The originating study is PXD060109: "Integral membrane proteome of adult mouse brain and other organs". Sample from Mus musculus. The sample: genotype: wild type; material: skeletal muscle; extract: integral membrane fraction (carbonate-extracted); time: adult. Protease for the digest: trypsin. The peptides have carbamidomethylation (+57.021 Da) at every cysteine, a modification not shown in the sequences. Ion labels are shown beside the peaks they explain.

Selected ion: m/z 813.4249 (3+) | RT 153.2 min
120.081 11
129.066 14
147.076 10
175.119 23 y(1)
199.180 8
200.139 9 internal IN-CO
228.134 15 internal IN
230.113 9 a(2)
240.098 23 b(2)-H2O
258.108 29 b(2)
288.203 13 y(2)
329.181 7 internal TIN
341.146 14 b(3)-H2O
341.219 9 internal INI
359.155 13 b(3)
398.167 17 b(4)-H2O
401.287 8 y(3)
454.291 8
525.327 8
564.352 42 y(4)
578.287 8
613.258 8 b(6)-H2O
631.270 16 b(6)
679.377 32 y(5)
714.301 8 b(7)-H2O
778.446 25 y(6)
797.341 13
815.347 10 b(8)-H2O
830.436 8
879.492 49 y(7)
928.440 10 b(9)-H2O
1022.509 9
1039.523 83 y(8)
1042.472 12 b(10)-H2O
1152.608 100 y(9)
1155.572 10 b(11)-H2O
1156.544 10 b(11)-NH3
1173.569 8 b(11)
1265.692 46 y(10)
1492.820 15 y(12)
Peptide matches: {"[+27.9949]-TQTGNTTTINIIICTVDYLLR": "likely, 80%", "T[+27.9949]QTGNTTTINIIICTVDYLLR": "unlikely, 5%", "other": "unlikely, 15%"}
These differ only in where the modification sits.
Protein match: Ryanodine receptor 1 (Ryr1, E9PZQ0)
Protein positions: 3908-3928
Protein's organism: Mus musculus
Precursor neutral mass: 2437.253 Da